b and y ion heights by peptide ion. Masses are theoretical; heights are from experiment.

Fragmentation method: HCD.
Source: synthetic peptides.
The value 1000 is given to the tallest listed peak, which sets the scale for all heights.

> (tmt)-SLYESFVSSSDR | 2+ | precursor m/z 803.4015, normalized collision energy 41
175.119 | 1000 "y1"
290.146 | 70 "y2"
317.202 | 680 "b1"
377.178 | 60 "y3"
430.286 | 410 "b2"
464.210 | 50 "y4"
551.242 | 110 "y5"
593.350 | 290 "b3"
650.310 | 60 "y6"
722.392 | 400 "b4"
797.379 | 90 "y7"
809.424 | 510 "b5"
884.411 | 240 "y8"
956.493 | 180 "b6"
1013.453 | 80 "y9"
1176.517 | 160 "y10"
1289.601 | 70 "y11"

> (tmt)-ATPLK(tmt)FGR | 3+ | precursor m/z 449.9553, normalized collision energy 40
175.119 | 560 "y1"
232.140 | 120 "y2"
301.207 | 440 "b1"
368.737 | 30 "y4^2"
379.209 | 180 "y3"
402.255 | 1000 "b2"
425.279 | 50 "y5^2"
473.805 | 380 "y6^2"
485.328 | 470 "b5^2"
524.329 | 170 "y7^2"
558.863 | 60 "b6^2"
587.373 | 160 "b7^2"
612.392 | 170 "b4"
736.467 | 60 "y4"
849.551 | 60 "y5"
946.604 | 220 "y6"
1047.651 | 30 "y7"

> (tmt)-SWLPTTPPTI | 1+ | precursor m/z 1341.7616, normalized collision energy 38
233.150 | 50 "y2"
317.202 | 540 "b1"
330.202 | 180 "y3"
427.255 | 590 "y4"
503.282 | 1000 "b2"
528.303 | 20 "y5"
616.366 | 820 "b3"
713.418 | 50 "b4"
726.403 | 10 "y7"
814.466 | 140 "b5"
915.514 | 50 "b6"